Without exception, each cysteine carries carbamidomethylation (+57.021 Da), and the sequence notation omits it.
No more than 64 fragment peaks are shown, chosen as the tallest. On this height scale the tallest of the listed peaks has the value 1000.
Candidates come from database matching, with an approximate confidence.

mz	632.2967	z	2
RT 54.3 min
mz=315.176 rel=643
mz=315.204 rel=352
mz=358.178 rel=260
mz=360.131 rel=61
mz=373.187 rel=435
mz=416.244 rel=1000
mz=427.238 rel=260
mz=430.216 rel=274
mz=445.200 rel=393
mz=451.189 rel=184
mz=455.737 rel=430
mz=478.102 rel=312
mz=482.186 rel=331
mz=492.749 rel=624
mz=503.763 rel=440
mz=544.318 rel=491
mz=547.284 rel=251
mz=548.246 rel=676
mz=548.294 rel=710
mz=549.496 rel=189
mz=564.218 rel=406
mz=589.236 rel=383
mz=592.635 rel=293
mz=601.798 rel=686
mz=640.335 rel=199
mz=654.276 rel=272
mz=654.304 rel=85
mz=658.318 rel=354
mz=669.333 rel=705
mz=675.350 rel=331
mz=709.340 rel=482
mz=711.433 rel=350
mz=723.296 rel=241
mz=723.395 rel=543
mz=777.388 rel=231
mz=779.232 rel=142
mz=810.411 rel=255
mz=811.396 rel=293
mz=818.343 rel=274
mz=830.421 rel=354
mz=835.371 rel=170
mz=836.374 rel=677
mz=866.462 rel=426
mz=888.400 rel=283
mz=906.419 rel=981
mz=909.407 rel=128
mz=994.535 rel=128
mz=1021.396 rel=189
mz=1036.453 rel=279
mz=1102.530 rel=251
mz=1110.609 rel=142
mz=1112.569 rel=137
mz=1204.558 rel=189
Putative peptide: (-17.03)-QFVACQMTPAK [firm, 99%]
Mods: cyclisation to pyroglutamate on the N-terminus; Chemical formula: C55H86N14O16S2; Monoisotopic mass: 1262.5788 Da; Error: +0.1 ppm; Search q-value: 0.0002; From protein: DNA topoisomerase 1 (topA, P06612); Residues: 397-407; Protein's organism: Escherichia coli; Observed mass: 1262.579 Da; Order not fixed by the main ion series: Q1-V3, P9-K11
Fragment annotation:
315.20  y3
416.24  y4
547.28  y5
675.35  y6
835.37  y7
906.42  y8
358.18  b3
589.24  b5
658.32  y6-NH3
818.34  y7-NH3
888.40  y8-H2O
445.20  y8-NH3²⁺
360.13  internal-ACQ

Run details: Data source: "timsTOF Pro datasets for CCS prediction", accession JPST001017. The biological material was derived from Escherichia coli. Sample details: run type: fraction series; extract: tryptic digest, SCX StageTip fractionation; fraction: SCX fraction 2. For digestion, trypsin was used. Tandem mass spectra were obtained on timsTOF Pro.